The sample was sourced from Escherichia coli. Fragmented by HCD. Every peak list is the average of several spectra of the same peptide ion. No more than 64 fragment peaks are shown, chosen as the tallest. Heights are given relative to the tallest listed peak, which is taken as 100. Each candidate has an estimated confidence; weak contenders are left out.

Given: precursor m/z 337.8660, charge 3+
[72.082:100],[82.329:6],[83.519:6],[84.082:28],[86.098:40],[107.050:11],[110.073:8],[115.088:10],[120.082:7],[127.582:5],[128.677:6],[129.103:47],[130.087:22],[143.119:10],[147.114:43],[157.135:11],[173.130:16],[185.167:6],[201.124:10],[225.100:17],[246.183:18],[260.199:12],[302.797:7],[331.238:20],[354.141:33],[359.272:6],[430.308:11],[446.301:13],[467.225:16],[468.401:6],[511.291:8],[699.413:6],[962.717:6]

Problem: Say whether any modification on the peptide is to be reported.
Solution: None to report.

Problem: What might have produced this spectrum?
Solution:
1. SHELVSLVK	99%

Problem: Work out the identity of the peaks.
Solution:
m/z 72.082: Imm-V
m/z 84.082: Imm-K-NH3
m/z 86.098: Imm-L/I
m/z 110.073: Imm-H
m/z 129.103: y_1-H2O
m/z 130.087: y_1-NH3
m/z 147.114: y_1
m/z 173.130: int(SL-CO)
m/z 201.124: int(SL)
m/z 225.100: b_2
m/z 246.183: y_2
m/z 354.141: b_3
m/z 359.272: y_3
m/z 446.301: y_4
m/z 467.225: b_4

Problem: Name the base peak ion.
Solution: m/z 72.082, ion Imm-V, the immonium ion of valine.